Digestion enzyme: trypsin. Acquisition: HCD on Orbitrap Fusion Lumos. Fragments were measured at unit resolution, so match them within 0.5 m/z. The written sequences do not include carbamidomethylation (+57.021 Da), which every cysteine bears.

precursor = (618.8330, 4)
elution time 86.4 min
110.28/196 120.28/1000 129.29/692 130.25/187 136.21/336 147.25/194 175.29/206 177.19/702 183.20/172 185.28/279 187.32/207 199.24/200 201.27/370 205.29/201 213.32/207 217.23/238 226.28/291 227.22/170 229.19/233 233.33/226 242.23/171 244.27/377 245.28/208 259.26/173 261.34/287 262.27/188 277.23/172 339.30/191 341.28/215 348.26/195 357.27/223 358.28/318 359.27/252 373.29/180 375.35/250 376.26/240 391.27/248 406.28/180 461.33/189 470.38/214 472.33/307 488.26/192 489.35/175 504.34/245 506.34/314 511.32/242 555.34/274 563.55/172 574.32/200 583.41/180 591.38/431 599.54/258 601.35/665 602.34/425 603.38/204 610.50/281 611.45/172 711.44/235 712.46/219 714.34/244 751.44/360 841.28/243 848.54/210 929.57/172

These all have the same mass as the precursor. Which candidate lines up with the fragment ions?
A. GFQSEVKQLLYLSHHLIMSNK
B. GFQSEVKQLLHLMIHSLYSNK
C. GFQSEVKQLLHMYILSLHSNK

The answer is B. b and y ions matched in the spectrum: 6 for A, 11 for B and 9 for C.

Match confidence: 99%
Peak assignments: imm. F (120.28), imm. Y (136.21), y1 (147.25), a2 (177.19), b2 (205.29), y2 (261.34), y3 (348.26), y4 (511.32), y6 (711.44), y18(3+) (714.34), y7 (848.54)